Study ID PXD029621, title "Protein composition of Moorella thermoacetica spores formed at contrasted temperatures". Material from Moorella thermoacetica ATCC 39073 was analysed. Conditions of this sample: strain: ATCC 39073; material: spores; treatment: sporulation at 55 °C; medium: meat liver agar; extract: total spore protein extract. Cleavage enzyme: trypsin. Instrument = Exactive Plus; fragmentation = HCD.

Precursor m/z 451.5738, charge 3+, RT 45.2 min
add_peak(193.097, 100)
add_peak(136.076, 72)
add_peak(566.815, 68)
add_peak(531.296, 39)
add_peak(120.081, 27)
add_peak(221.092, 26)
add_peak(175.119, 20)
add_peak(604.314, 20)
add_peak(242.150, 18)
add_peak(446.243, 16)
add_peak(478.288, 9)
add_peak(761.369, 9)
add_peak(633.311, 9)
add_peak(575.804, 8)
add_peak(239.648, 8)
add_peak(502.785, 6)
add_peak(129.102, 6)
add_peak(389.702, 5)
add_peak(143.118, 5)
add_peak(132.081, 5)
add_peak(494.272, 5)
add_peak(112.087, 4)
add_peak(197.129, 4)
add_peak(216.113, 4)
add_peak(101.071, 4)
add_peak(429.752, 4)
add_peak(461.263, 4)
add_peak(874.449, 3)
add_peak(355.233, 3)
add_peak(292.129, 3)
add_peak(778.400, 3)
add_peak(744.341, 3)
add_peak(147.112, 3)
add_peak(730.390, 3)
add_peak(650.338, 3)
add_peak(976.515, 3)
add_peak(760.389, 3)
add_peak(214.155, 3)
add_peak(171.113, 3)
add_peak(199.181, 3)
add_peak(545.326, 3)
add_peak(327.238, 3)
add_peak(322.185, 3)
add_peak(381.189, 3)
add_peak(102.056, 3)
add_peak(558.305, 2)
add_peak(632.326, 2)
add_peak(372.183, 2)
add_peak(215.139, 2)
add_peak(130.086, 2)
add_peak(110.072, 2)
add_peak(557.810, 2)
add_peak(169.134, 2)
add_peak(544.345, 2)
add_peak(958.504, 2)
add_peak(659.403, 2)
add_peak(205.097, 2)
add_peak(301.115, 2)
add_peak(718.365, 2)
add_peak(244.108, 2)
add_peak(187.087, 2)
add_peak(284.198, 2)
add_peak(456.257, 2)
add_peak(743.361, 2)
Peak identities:
- 175.119: y1
- 478.288: y3
- 239.648: y3++
- 650.338: y5
- 778.400: y6
- 389.702: y6++
- 446.243: y7++
- 502.785: y8++
- 531.296: y9++
- 566.815: y10++
- 221.092: b2
- 292.129: b3
- 461.263: y3-NH3
- 632.326: y5-H2O
- 633.311: y5-NH3
- 761.369: y6-NH3
- 381.189: y6-NH3++
- 874.449: y7-NH3
- 494.272: y8-NH3++
- 557.810: y10-H2O++
- 558.305: y10-NH3++
- 193.097: a2
- 143.118: internal GL-CO
- 171.113: internal GL
- 214.155: internal IQ-CO
- 242.150: internal IQ
- 284.198: internal GLI
- 301.115: internal QGD
- 355.233: internal LIQ
- 101.071: imm. Q
- 112.087: imm. R-NH3
- 120.081: imm. F
- 136.076: imm. Y
Likeliest peptide: GYAGLIQGDFRR (prob. 99%)
Calculated mass: 1351.6997 Da; Error: -0.1 ppm; Explained intensity: 82%; Backbone bonds with an ion: 8 of 11; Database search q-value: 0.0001; Measured neutral mass: 1351.700 Da; Residues the ladder does not order: G1-Y2, G8-D9, F10-R11